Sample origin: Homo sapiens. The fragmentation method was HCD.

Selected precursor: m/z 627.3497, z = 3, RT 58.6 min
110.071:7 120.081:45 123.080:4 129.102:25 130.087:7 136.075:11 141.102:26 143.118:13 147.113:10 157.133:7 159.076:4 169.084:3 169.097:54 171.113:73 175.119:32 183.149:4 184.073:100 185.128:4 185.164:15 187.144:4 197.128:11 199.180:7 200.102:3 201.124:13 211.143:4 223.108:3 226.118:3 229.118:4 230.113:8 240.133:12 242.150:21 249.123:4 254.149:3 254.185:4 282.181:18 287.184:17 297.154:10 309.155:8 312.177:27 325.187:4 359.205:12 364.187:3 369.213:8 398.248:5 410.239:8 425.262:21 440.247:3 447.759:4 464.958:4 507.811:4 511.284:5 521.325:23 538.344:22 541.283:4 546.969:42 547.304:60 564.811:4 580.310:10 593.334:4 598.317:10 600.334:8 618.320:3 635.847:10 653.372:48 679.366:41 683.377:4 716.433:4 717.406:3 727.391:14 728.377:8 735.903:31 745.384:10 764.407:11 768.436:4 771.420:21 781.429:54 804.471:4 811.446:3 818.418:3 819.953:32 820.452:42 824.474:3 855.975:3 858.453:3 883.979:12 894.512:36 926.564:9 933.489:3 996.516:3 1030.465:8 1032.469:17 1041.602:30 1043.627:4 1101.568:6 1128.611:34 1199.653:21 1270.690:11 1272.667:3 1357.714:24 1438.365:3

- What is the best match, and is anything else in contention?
  LGAPAISAASFLQDLIHR [near certain]

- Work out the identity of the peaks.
  110.071: immonium H
120.081: immonium F
141.102: AP-CO internal
143.118: a2
157.133: AI-CO internal
159.076: SA internal
169.097: AP internal
171.113: b2
175.119: y1
185.128: AI internal
201.124: IS internal
226.118: GAP internal
229.118: DL internal
230.113: SAA internal
240.133: APA internal
242.150: b3
282.181: PAI internal
297.154: GAPA internal
312.177: y2
369.213: PAIS internal
410.239: b5
425.262: y3
440.247: PAISA internal
447.759: y7++
511.284: PAISAA internal
521.325: y4-NH3
538.344: y4
546.969: y15+++
547.304: y15+++ 13C
564.811: y9++
600.334: y10++
635.847: y11++
653.372: y5
679.366: y12++
727.391: y13-NH3++
735.903: y13++
764.407: y6-NH3
771.420: y14++
781.429: y6
811.446: y15-NH3++
819.953: y15++
820.452: y15++ 13C
883.979: y17++
894.512: y7
1128.611: y9
1199.653: y10
1270.690: y11
1357.714: y12